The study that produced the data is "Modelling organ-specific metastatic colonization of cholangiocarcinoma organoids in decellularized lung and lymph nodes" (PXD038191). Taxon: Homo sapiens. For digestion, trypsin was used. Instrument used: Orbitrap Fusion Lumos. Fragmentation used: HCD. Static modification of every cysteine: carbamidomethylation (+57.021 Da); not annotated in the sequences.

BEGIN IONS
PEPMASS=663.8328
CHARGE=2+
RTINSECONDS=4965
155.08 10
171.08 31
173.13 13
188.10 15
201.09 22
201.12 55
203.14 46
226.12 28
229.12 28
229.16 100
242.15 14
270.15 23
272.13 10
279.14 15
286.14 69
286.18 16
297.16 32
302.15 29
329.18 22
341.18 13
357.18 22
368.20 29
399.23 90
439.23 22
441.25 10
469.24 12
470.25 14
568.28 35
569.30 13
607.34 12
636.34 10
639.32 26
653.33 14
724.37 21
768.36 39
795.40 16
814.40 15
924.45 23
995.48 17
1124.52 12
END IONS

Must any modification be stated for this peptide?
None to report.

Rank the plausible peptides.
{"DLGAPQAAAEAELA": 0.99}

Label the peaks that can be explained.
y2 at 203.14; b2 at 229.12; b3 at 286.14; b4 at 357.18; b7 at 653.33; b8 at 724.37; b9 at 795.40; b10 at 924.45; b11 at 995.48; b12 at 1124.52; a2 at 201.12; a4 at 329.18; GAP internal at 226.12; LGA internal at 242.15; AAE internal at 272.13; APQ internal at 297.16; APQA internal at 368.20; PQAAA internal at 439.23; PQAAAE internal at 568.28

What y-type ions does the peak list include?
y2.